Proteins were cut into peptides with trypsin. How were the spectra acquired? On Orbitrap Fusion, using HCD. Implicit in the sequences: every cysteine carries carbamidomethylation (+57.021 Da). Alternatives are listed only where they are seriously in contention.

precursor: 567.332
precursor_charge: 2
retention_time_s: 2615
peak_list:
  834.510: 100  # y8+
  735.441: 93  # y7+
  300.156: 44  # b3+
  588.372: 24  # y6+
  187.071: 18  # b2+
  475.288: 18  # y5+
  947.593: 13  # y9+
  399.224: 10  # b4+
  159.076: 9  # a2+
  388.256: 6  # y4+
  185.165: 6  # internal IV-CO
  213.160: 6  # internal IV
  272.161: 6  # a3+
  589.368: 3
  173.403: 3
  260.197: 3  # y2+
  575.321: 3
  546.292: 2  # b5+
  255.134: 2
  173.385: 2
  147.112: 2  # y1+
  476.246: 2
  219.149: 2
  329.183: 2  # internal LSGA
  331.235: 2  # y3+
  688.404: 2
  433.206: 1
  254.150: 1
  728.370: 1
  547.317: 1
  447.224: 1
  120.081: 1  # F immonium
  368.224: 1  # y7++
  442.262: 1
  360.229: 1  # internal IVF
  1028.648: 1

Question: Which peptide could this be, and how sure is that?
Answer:
1. DAIVFLSGALK	0.99

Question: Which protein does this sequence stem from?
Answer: Fumarate hydratase class II (fumC, A0A0D8FX52), residues 267 to 277.

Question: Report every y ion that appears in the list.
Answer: y1, y2, y3, y4, y5, y6, y7, y8 and y9.

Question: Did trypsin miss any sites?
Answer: Zero.